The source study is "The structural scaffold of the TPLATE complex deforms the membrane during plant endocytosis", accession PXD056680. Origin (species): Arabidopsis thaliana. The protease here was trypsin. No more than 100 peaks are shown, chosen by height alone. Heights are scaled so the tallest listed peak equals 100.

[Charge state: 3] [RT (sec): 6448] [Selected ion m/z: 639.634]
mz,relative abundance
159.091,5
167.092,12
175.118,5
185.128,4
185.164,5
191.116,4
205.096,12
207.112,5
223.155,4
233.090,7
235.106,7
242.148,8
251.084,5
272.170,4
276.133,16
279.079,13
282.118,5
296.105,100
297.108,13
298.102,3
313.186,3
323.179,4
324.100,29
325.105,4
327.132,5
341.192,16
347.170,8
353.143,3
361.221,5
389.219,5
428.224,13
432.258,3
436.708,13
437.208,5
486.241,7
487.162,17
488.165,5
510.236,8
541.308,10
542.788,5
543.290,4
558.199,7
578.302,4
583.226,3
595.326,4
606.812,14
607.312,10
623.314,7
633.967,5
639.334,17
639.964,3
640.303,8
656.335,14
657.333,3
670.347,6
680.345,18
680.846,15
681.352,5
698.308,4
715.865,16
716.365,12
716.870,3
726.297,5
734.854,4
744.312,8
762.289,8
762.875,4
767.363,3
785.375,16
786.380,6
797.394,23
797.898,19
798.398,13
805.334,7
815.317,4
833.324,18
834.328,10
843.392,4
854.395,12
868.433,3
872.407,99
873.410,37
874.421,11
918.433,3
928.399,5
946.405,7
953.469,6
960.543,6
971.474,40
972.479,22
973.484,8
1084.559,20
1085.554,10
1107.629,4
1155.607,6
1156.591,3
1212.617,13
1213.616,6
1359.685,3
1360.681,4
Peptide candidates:
1. C(cam)YYAFGALVSEDLSH(cam)K 0.90
Calculated monoisotopic mass: 1915.8774 Da
Explained intensity: 81%
Bonds covered: 13 of 15
Fragment matches: 185.128 [internal-AL] | 205.096 [internal-FG] | 207.112 [internal-YA-CO] | 235.106 [internal-YA] | 242.148 [internal-GAL] | 276.133 [internal-AFG] | 282.118 [internal-SH(cam)] | 296.105 [a2] | 297.108 [a2 13C] | 323.179 [y2-H2O] | 324.100 [b2] | 325.105 [b2 13C] | 327.132 [internal-YY] | 341.192 [y2] | 347.170 [internal-AFGA] | 389.219 [internal-FGAL] | 428.224 [y3] | 436.708 [y7++] | 437.208 [y7++ 13C] | 486.241 [y8++] | 487.162 [b3] | 488.165 [b3 13C] | 541.308 [y4] | 542.788 [y9++] | 543.290 [y9++ 13C] | 558.199 [b4] | 578.302 [y10++] | 606.812 [y11++] | 607.312 [y11++ 13C] | 656.335 [y5] | 657.333 [y5 13C] | 680.345 [y12++] | 680.846 [y12++ 13C] | 681.352 [y12++ 13C2] | 715.865 [y13++] | 716.365 [y13++ 13C] | 716.870 [y13++ 13C2] | 762.289 [b6] | 767.363 [y6-H2O] | 785.375 [y6] | 786.380 [y6 13C] | 797.394 [y14++] | 797.898 [y14++ 13C] | 798.398 [y14++ 13C2] | 805.334 [a7] | 815.317 [b7-H2O] | 833.324 [b7] | 834.328 [b7 13C] | 854.395 [y7-H2O] | 872.407 [y7] | 873.410 [y7 13C] | 874.421 [y7 13C2] | 928.399 [b8-H2O] | 946.405 [b8] | 953.469 [y8-H2O] | 971.474 [y8] | 972.479 [y8 13C] | 973.484 [y8 13C2] | 1084.559 [y9] | 1085.554 [y9 13C] | 1212.617 [y11] | 1213.616 [y11 13C] | 1359.685 [y12] | 1360.681 [y12 13C]